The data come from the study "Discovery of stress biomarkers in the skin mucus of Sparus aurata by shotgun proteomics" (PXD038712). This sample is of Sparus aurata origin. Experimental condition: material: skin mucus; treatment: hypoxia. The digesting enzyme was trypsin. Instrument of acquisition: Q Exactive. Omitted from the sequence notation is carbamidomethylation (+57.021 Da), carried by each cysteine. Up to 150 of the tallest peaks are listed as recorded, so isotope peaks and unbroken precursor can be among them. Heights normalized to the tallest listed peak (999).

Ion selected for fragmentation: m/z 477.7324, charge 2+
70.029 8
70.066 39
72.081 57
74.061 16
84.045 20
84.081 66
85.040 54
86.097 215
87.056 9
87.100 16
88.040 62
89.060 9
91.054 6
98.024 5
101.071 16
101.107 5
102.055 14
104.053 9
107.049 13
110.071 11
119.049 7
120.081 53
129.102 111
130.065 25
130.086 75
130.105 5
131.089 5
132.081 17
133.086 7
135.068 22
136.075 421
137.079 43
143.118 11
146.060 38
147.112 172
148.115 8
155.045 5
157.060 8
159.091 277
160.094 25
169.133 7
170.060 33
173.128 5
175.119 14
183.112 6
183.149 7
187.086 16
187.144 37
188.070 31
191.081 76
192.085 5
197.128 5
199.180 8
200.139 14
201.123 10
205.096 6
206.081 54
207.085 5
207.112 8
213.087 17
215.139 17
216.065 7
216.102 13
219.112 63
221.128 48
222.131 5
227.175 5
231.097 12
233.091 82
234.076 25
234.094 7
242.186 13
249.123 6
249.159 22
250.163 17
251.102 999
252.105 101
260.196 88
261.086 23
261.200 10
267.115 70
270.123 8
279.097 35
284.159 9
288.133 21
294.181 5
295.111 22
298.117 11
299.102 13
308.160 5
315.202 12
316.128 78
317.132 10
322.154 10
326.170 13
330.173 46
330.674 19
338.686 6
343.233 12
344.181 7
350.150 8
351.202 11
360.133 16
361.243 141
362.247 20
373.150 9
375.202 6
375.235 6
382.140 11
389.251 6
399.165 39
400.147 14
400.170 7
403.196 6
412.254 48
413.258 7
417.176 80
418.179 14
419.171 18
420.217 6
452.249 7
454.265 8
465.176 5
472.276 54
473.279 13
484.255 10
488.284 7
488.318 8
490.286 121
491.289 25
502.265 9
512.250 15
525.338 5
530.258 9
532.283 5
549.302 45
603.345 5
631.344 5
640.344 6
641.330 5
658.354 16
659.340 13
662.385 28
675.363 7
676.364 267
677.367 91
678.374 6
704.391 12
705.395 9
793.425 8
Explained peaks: 147.11 y1 +K; 260.20 y2 +L; 361.24 y3 +T; 490.29 y4 +E; 676.36 y5 +W; 338.69 y5 2+; 420.22 y6 2+ +Y; 279.10 b2 +DY; 465.18 b3 +W; 129.10 y1-H2O; 130.09 y1-NH3; 242.19 y2-H2O; 343.23 y3-H2O; 472.28 y4-H2O; 658.35 y5-H2O; 659.34 y5-NH3; 330.17 y5-NH3 2+; 261.09 b2-H2O; 88.04 a1; 251.10 a2; 187.14 TL-CO internal; 197.13 TL-H2O internal; 213.09 ET-H2O internal; 215.14 TL internal; 231.10 ET internal; 288.13 WE-CO internal; 298.12 WE-H2O internal; 316.13 WE internal; 322.15 YW-CO internal; 326.17 ETL-H2O internal; 344.18 ETL internal; 350.15 YW internal; 399.17 WET-H2O internal; 417.18 WET internal; 530.26 WETL internal; 74.06 immonium T; 84.05 immonium E-H2O; 84.08 immonium K-NH3; 86.10 immonium L/I; 101.11 immonium K; 102.06 immonium E; 136.08 immonium Y; 159.09 immonium W; 87.10 immonium L/I isotope; 130.11 y1-H2O isotope; 131.09 y1-NH3 isotope; 137.08 immonium Y isotope; 148.12 y1 isotope; 160.09 immonium W isotope; 252.11 a2 isotope; 261.20 y2 isotope; 317.13 WE internal isotope; 330.67 y5-NH3 2+ isotope; 362.25 y3 isotope; 400.17 WET-H2O internal isotope; 418.18 WET internal isotope; 473.28 y4-H2O isotope; 491.29 y4 isotope; 677.37 y5 isotope; 678.37 y5 2nd isotope
Possible identities:
#1 DYWETLK (confidence 99%)
Precursor neutral mass: 953.450 Da
Order taken from the database: none